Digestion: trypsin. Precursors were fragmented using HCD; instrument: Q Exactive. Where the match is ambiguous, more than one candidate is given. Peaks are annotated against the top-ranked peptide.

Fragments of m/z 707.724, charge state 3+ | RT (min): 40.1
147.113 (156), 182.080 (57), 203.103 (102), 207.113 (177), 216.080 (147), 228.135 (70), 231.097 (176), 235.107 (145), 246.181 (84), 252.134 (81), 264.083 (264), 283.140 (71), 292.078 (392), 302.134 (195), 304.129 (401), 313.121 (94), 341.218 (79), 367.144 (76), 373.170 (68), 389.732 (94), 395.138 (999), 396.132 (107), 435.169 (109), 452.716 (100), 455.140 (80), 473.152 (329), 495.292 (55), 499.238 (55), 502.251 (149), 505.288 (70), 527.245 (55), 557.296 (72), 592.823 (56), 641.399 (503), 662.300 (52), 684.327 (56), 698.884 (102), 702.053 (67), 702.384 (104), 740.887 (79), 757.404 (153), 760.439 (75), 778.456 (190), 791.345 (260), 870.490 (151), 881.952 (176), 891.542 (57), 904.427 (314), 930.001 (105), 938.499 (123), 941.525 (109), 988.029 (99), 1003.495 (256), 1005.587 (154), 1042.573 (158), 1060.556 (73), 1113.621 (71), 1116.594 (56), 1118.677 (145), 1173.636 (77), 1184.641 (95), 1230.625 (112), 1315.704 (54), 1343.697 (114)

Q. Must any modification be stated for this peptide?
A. No modifications to list.

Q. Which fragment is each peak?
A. 641.399 (y6) | 904.427 (b7) | 791.345 (b6) | 1003.495 (b8) | 778.456 (y7) | 881.952 (b15(2+)) | 147.113 (y1) | 1005.587 (y9) | 502.251 (b8(2+)) | 1118.677 (y10) | 938.499 (b16(2+)) | 1343.697 (b11) | 1230.625 (b10) | 702.384 (parent-NH3(3+) isotope) | 452.716 (b7(2+)) | 988.029 (b17(2+)) | 389.732 (y7(2+)) | 246.181 (y2) | 740.887 (b12(2+)) | 341.218 (int LNI) | 283.140 (int PGQ) | 702.053 (parent-NH3(3+)) | 891.542 (y8) | 495.292 (int PGQIV) | 499.238 (b4) | 1315.704 (a11) | 662.300 (b5)

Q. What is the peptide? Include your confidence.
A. RNNNYELVLNIHPGQIVK
How sure: 99%
Could also be: nothing close

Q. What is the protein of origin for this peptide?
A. Inter-alpha-trypsin inhibitor heavy chain H4-like (PSYICH_LOCUS14615, A0A9P0D959), residues 196 to 213.